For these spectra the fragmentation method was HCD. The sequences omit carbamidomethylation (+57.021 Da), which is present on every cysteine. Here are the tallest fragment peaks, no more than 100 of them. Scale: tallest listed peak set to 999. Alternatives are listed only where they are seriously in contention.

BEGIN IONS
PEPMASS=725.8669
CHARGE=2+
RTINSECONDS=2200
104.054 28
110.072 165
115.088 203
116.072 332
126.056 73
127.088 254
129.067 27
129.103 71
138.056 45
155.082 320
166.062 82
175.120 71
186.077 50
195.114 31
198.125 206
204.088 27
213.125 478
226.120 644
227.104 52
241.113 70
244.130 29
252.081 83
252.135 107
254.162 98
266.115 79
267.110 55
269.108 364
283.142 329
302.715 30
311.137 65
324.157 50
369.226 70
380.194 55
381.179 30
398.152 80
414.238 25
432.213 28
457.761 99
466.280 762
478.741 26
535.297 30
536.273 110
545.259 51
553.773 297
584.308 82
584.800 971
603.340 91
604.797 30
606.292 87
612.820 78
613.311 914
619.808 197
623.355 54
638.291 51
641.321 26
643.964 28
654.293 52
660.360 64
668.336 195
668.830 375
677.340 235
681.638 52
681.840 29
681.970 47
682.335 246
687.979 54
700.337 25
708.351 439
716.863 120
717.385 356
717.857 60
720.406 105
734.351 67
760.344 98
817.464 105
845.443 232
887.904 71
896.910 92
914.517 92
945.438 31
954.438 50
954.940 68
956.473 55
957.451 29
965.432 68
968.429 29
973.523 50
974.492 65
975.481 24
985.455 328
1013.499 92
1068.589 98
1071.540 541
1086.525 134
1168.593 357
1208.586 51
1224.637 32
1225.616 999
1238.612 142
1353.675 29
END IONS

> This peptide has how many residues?
Length: 14 residues.

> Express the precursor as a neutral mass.
1449.719 Da, which is the difference m/z − 1.00728 multiplied by 2.

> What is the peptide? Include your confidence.
PQGPPQ(+0.98)QGGHPRPP (prob. 99%)

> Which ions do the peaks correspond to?
116.072 = y1; 213.125 = y2; 369.226 = y3; 466.280 = y4; 603.340 = y5; 660.360 = y6; 717.385 = y7; 845.443 = y8; 974.492 = y9; 1071.540 = y10; 536.273 = y10^2+; 1168.593 = y11; 584.800 = y11^2+; 1225.616 = y12; 613.311 = y12^2+; 1353.675 = y13; 677.340 = y13^2+; 226.120 = b2; 283.142 = b3; 380.194 = b4; 606.292 = b6; 734.351 = b7; 985.455 = b10; 1238.612 = b12; 619.808 = b12^2+; 668.336 = b13^2+; 195.114 = y2-H2O; 957.451 = y9-NH3; 1208.586 = y12-NH3; 604.797 = y12-NH3^2+; 668.830 = y13-NH3^2+; 266.115 = b3-NH3; 968.429 = b10-NH3; 198.125 = a2; 716.863 = parent-H2O^2+; 127.088 = internal-GP-CO; 155.082 = internal-GP; 227.104 = internal-PQ(+0.98); 252.135 = internal-GPP; 254.162 = internal-PR; 324.157 = internal-PPQ(+0.98); 381.179 = internal-GPPQ(+0.98); 110.072 = immonium H

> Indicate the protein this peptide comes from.
Salivary acidic proline-rich phosphoprotein 1/2 (PRH1, P02810), residues 108 to 121.